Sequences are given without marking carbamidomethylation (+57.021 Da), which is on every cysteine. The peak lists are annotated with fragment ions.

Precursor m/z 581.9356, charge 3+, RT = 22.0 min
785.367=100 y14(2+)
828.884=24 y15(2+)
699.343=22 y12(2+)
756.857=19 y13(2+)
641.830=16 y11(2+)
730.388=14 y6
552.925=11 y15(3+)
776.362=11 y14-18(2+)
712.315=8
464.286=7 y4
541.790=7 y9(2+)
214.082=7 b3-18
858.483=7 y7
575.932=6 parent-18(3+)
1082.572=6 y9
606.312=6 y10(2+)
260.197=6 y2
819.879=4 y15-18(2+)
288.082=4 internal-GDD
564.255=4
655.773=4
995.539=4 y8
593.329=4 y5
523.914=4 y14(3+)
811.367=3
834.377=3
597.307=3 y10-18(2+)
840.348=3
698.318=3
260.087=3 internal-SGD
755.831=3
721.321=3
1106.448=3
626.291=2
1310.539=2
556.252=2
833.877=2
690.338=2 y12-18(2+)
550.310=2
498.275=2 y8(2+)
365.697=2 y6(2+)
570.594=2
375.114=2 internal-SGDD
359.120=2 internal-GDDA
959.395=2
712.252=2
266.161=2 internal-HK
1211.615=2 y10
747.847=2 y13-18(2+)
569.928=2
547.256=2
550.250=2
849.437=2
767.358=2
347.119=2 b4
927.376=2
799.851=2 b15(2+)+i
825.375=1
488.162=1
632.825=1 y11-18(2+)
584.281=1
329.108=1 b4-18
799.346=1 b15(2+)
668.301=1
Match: SSGDDAESHKHEGFLK [99%]
Formula: C73H110N22O28; Theoretical neutral mass: 1742.7860 Da; Error: -0.6 ppm; Backbone bonds with an ion: 14 of 15; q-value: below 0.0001; Species: Chaetomium thermophilum; Observed mass: 1742.785 Da

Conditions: Derived from Thermochaetoides thermophila. The sample: material: purified mitochondrial complex I. enzyme=trypsin. Run on Orbitrap Fusion Lumos, fragmented with HCD.